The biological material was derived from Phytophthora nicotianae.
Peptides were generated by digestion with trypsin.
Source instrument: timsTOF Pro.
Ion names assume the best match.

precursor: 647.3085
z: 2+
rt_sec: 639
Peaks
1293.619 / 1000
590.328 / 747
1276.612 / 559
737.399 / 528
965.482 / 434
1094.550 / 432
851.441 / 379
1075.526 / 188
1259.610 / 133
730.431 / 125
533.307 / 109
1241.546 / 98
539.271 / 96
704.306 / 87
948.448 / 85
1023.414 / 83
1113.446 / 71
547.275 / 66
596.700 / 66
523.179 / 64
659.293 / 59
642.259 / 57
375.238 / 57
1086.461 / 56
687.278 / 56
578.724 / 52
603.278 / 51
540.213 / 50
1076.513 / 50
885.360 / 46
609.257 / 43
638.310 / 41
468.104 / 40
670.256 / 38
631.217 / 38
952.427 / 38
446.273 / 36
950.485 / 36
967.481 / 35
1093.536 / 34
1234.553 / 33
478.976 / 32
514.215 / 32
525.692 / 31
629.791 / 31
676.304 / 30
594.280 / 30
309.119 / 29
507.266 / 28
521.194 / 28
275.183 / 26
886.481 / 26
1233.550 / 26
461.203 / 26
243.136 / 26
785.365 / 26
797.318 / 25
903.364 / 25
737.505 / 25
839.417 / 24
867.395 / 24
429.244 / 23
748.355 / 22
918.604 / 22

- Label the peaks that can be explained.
  375.238 [y3+ +TVR], 446.273 [y4+ +A], 533.307 [y5+ +S], 590.328 [y6+ +G], 737.399 [y7+ +F], 851.441 [y8+ +N], 965.482 [y9+ +N], 1093.536 [y10+ +Q], 547.275 [y10++], 704.306 [b6+], 429.244 [y4-NH3+], 948.448 [y9-NH3+], 1075.526 [y10-H2O+], 1076.513 [y10-NH3+], 603.278 [y11-NH3++], 540.213 [b5-NH3+], 687.278 [b6-NH3+], 676.304 [a6+], 638.310 [p-H2O++], 1293.619 [p+]

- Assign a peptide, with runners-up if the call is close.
  AEQNNFGSATVR
Estimated confidence: 90%